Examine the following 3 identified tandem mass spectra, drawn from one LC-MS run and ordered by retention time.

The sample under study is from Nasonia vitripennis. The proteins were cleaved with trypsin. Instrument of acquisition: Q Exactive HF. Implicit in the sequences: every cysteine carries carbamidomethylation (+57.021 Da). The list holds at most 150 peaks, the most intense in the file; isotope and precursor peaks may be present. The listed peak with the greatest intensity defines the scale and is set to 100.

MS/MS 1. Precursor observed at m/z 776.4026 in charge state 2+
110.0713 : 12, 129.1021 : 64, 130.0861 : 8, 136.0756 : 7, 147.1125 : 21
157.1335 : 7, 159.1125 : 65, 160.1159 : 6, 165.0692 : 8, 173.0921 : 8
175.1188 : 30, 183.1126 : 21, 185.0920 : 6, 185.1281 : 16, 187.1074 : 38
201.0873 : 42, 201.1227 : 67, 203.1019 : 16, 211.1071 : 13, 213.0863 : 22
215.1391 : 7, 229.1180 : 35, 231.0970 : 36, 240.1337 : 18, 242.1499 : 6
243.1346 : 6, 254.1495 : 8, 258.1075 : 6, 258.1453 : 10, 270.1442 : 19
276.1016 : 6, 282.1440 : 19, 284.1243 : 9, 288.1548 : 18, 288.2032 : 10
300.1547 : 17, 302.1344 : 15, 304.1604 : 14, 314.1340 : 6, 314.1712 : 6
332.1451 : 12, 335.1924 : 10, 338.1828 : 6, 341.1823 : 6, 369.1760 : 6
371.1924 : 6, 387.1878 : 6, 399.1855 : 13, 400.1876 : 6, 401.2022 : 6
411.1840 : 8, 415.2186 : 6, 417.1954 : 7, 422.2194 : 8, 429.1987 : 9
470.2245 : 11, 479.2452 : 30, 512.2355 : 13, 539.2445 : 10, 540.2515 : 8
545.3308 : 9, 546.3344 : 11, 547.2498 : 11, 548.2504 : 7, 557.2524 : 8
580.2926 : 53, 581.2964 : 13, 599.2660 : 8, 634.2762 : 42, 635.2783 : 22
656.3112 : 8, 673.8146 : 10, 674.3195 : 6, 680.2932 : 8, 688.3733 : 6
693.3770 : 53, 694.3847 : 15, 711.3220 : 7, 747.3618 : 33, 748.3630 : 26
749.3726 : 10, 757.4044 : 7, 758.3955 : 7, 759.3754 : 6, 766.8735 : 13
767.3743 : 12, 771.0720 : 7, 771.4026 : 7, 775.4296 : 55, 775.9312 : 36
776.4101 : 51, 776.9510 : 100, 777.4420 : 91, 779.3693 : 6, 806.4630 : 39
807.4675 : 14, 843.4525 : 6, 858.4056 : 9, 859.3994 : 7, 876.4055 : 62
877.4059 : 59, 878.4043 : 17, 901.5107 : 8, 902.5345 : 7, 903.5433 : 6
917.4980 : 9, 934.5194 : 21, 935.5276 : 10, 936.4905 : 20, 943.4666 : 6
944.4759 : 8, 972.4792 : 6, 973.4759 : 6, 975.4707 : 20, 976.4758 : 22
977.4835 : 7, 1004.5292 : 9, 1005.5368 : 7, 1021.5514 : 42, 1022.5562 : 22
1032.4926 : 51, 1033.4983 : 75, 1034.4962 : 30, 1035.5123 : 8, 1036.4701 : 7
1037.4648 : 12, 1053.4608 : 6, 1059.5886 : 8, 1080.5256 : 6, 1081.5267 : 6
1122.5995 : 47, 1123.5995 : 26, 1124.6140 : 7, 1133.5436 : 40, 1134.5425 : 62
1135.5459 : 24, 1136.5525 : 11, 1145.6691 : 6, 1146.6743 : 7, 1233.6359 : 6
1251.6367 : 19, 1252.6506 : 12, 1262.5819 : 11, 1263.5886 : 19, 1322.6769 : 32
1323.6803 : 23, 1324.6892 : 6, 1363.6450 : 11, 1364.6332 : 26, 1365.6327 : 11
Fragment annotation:
  147.11 y1 +K
  335.19 y3 +ST
  422.22 y4 +S
  479.25 y5 +G
  580.29 y6 +T
  693.38 y7 +I
  806.46 y8 +I
  934.52 y9 +Q
  1021.55 y10 +S
  1122.60 y11 +T
  1251.64 y12 +E
  1322.68 y13 +A
  229.12 b2 +EV
  300.15 b3 +A
  429.20 b4 +E
  129.10 y1-H2O
  130.09 y1-NH3
  338.18 y7-H2O++
  917.50 y9-NH3
  1004.53 y10-NH3
  1233.64 y12-H2O
  211.11 b2-H2O
  282.14 b3-H2O
  411.18 b4-H2O
  512.24 b5-H2O
  599.27 b6-H2O
  201.12 a2
  401.20 a4
  284.12 int AET-H2O
  302.13 int AET
  581.30 y6 isotope
  694.38 y7 isotope
  807.47 y8 isotope
  935.53 y9 isotope
  1005.54 y10-NH3 isotope
  1022.56 y10 isotope
  1123.60 y11 isotope
  1252.65 y12 isotope
  1323.68 y13 isotope
  1324.69 y13 2nd isotope
Best match: EVAETSQIITGSSTK isolated at M+1, probability 99%

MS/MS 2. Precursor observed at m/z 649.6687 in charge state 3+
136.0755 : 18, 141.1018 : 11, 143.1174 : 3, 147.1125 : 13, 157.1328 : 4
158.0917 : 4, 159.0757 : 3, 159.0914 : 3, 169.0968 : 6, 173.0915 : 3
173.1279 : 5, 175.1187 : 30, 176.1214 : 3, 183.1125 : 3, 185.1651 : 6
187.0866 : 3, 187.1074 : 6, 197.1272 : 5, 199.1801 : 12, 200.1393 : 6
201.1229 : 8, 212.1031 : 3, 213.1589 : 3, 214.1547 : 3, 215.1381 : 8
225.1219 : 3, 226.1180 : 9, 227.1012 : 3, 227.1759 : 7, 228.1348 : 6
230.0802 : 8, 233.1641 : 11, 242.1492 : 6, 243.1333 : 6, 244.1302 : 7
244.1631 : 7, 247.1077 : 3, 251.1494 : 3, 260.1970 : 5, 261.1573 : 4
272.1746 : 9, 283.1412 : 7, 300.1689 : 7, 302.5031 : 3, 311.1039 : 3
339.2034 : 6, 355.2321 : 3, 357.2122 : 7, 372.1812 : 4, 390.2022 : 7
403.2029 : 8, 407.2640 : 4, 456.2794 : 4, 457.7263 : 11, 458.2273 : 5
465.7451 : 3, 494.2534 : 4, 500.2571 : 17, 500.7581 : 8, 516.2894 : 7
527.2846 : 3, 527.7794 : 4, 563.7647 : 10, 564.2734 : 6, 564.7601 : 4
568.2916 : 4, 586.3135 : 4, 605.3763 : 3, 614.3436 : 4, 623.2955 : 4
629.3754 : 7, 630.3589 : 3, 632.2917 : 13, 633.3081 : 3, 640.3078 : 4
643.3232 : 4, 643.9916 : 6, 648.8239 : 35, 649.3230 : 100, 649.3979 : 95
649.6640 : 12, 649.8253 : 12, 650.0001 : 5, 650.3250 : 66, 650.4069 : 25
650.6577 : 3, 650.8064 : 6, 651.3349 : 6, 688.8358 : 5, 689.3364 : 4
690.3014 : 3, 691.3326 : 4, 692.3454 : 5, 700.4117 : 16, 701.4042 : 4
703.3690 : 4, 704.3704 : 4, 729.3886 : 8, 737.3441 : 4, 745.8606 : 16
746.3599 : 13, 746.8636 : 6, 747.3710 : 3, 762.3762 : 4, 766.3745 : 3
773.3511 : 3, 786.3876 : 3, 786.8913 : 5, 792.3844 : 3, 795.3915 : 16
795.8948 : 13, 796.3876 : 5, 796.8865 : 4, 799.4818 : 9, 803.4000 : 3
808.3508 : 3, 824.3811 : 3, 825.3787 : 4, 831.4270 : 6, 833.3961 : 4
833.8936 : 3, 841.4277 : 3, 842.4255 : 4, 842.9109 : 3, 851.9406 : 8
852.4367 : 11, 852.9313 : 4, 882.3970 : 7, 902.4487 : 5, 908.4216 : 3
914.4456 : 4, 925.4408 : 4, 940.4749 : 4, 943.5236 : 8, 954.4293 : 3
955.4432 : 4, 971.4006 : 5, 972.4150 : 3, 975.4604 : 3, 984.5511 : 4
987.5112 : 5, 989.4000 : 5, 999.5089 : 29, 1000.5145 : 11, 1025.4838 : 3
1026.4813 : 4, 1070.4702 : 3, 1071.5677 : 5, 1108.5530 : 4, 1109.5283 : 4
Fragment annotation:
  175.12 y1 +R
  914.45 y7
  457.73 y7++
  563.76 y9++ +PD
  632.29 y10++ +H
  688.84 y11++ +L
  745.86 y12++ +N
  795.39 y13++ +V
  851.94 y14++ +L
  568.29 y14+++
  244.13 b2 +DK
  357.21 b3 +L
  456.28 b4 +V
  158.09 y1-NH3
  623.30 y10-H2O++
  737.34 y12-NH3++
  786.39 y13-H2O++
  226.12 b2-H2O
  227.10 b2-NH3
  339.20 b3-H2O
  643.32 p-H2O+++
  136.08 immonium Y
  176.12 y1 isotope
  458.23 y7++ isotope
  689.34 y11++ isotope
  746.36 y12++ isotope
  746.86 y12++ 2nd isotope
  747.37 y12++ 3rd isotope
  786.89 y13-H2O++ isotope
  795.89 y13++ isotope
  852.44 y14++ isotope
  852.93 y14++ 2nd isotope
Best match: DKLVNLHPDTGYRFDR isolated at M+1, probability 99%

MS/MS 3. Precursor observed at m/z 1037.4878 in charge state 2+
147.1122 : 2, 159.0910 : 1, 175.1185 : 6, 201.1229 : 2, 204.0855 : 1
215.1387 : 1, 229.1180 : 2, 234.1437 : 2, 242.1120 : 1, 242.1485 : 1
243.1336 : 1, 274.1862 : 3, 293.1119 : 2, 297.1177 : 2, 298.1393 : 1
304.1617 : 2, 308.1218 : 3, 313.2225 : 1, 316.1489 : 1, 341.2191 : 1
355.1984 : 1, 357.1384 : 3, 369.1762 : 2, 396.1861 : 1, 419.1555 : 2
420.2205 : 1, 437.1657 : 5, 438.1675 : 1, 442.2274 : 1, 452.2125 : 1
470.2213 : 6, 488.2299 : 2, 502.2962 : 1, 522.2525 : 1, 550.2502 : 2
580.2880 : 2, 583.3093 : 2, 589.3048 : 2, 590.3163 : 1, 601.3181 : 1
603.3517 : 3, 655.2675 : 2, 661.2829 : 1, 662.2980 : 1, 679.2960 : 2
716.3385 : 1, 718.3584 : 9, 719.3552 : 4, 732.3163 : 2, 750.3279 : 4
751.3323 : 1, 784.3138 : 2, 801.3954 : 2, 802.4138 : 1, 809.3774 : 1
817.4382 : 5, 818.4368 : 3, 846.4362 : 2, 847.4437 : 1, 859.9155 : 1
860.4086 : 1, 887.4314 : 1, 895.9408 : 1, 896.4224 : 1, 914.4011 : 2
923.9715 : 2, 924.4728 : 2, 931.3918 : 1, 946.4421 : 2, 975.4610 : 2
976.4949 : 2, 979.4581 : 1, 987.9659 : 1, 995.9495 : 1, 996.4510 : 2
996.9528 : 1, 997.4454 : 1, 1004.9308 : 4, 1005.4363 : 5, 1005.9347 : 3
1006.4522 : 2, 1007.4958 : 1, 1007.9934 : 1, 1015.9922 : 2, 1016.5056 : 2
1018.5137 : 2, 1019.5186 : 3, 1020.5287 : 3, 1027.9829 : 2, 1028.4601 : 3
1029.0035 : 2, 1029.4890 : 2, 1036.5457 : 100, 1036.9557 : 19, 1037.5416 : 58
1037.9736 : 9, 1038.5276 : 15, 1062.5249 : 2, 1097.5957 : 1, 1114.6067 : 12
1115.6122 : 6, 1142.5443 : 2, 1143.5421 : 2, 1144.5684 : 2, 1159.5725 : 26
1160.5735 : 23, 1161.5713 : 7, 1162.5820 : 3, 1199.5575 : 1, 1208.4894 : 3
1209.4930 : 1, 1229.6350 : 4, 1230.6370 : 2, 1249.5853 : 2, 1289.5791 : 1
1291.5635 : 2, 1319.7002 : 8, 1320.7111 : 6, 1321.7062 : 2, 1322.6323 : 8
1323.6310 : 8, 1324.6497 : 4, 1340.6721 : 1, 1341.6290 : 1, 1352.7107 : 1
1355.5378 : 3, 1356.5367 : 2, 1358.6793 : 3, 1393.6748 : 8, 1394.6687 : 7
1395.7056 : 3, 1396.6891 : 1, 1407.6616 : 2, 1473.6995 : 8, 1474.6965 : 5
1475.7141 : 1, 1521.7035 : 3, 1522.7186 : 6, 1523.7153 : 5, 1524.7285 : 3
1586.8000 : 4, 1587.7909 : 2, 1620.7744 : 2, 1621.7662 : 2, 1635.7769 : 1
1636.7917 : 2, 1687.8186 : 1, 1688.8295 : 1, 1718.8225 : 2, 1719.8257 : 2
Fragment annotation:
  175.12 y1 +R
  274.19 y2 +V
  589.30 y4 +WE
  718.36 y5 +E
  846.44 y6 +K
  1062.52 y8 +SE
  1159.57 y9 +P
  580.29 y9++
  1322.63 y10 +Y
  1393.67 y11 +A
  1522.72 y12 +E
  1635.78 y13 +L
  308.12 b3 +SGY
  437.17 b4 +E
  550.25 b5 +L
  679.30 b6 +E
  750.33 b7 +A
  1142.54 y9-NH3
  419.16 b4-H2O
  661.28 b6-H2O
  732.32 b7-H2O
  1208.49 b11-H2O
  522.25 a5
  1027.98 p-NH3++
  442.23 int PSEK
  159.09 immonium W
  438.17 b4 isotope
  719.36 y5 isotope
  751.33 b7 isotope
  847.44 y6 isotope
  1143.54 y9-NH3 isotope
  1160.57 y9 isotope
  1161.57 y9 2nd isotope
  1162.58 y9 3rd isotope
  1209.49 b11-H2O isotope
  1323.63 y10 isotope
  1394.67 y11 isotope
  1523.72 y12 isotope
  1524.73 y12 2nd isotope
  1636.79 y13 isotope
Best match: SGYELEAYPSEKEWEVR isolated at M+2, probability 99%